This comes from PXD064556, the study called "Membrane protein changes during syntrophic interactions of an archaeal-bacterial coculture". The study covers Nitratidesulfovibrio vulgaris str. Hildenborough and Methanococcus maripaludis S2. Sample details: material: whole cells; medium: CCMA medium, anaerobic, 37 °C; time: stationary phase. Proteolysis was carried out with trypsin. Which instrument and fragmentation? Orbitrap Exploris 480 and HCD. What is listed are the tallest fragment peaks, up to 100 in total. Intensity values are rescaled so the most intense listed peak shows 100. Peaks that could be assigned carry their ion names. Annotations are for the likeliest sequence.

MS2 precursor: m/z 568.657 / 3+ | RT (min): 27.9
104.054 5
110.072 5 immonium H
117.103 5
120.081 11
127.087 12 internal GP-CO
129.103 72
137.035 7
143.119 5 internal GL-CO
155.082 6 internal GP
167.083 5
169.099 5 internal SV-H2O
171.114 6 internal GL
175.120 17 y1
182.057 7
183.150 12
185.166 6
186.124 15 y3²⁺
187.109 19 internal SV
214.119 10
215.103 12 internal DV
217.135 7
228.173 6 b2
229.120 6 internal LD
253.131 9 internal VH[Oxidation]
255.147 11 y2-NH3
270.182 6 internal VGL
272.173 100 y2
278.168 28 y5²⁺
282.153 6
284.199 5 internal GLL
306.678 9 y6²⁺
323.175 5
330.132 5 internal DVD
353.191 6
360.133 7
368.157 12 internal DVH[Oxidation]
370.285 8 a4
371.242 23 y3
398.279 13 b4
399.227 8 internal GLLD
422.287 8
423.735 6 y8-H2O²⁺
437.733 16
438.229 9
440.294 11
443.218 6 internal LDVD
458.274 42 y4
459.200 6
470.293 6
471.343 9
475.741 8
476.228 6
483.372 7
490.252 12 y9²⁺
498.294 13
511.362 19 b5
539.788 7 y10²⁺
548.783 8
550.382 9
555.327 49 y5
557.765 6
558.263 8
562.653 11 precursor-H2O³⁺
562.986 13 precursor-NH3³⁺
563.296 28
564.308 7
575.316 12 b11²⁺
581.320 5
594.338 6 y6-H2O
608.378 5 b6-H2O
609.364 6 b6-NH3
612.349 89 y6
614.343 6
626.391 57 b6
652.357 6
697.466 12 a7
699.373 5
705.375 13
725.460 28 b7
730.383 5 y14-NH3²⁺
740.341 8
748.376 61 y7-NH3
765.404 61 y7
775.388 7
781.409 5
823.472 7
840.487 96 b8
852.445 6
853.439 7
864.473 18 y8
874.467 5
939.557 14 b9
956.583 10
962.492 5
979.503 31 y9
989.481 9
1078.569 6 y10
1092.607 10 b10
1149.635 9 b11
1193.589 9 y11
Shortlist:
1. KVGLLDVDVH[Oxidation]GPSVPR (high, 90%)
Modified residues: oxidation on H10 | Explained intensity: 70% | Cleavages seen: 13 of 15 | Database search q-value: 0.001 | Protein: Iron-sulfur cluster carrier protein (DVU_2109, Q72A88) | Residues: 106-121 | Measured neutral mass: 1702.949 Da | Stretches of unproven order: K1-V2, G3-L4